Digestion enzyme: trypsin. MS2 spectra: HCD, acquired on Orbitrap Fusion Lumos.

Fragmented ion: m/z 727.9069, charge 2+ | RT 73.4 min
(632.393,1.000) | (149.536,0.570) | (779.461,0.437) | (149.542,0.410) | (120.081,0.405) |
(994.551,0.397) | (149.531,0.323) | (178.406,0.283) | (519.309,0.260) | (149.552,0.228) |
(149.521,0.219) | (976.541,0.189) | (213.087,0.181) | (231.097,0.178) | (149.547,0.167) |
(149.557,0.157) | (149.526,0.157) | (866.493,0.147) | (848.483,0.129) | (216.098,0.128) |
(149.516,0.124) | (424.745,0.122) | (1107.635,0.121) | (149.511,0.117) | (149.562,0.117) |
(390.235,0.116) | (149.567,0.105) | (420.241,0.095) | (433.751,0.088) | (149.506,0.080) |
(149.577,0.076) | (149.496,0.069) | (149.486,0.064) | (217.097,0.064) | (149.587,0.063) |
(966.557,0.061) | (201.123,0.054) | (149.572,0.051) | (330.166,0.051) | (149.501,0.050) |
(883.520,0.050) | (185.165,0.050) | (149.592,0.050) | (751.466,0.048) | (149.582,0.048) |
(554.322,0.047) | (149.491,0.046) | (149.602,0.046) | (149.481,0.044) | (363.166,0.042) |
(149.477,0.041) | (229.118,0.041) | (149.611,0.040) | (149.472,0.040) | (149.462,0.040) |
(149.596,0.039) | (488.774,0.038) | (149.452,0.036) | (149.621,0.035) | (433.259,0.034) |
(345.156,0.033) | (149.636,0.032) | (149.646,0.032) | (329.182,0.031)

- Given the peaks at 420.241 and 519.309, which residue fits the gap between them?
  The match is valine (V): gap 99.068, residue mass 99.068.

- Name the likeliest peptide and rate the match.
  [TMTpro]-DVLFSQLVET, probability 99%

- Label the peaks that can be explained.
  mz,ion
120.08,F immonium
231.10,y2-H2O
329.18,internal SQL
330.17,y3-H2O
345.16,internal FSQ-H2O
363.17,internal FSQ
420.24,b1
519.31,b2
632.39,b3
751.47,a4
779.46,b4
848.48,b5-H2O
866.49,b5
966.56,a6
976.54,b6-H2O
994.55,b6
1107.64,b7

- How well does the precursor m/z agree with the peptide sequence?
  m/z (calc) = 727.9067; error = +0.2 ppm.

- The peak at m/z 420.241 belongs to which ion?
  For m/z 420.241, the assignment is b1: the first residue (D), charge 1+.